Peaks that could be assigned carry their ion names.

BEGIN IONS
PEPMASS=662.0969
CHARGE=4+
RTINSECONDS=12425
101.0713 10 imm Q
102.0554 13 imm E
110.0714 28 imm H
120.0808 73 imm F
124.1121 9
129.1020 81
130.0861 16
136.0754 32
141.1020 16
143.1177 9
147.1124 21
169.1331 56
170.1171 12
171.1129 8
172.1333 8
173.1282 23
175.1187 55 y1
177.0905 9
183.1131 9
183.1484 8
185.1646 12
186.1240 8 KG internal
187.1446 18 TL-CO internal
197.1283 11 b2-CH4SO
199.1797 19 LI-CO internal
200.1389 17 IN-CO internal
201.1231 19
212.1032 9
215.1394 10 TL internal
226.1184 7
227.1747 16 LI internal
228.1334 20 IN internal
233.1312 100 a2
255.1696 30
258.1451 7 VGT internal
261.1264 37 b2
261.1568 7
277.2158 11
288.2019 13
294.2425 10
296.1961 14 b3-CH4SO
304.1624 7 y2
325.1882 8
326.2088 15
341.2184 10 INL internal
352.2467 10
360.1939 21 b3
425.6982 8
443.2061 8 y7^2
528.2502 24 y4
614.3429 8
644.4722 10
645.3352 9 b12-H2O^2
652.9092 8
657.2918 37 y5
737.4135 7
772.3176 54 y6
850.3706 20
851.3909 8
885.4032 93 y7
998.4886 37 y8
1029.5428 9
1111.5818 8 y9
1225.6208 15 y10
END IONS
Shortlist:
1) M[Oxidation]IVGTLKGFDQTINLILDESHER	0.99
Mods: oxidation on M1
Theoretical neutral mass: 2644.3531 Da
Mass error: +2.1 ppm
Protein's organism: Homo sapiens
Order not fixed by the main ion series: M1-I2, G4-I13, S20-H21

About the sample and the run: Species: Homo sapiens. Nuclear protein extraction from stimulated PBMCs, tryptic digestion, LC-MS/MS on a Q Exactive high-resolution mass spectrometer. Sample details: material: peripheral blood mononuclear cells; treatment: inflammatory stimulation; extract: nuclear proteins; method: Q Exactive LC-MS/MS. Proteins were subjected to digestion with trypsin. Fragmentation was done with HCD.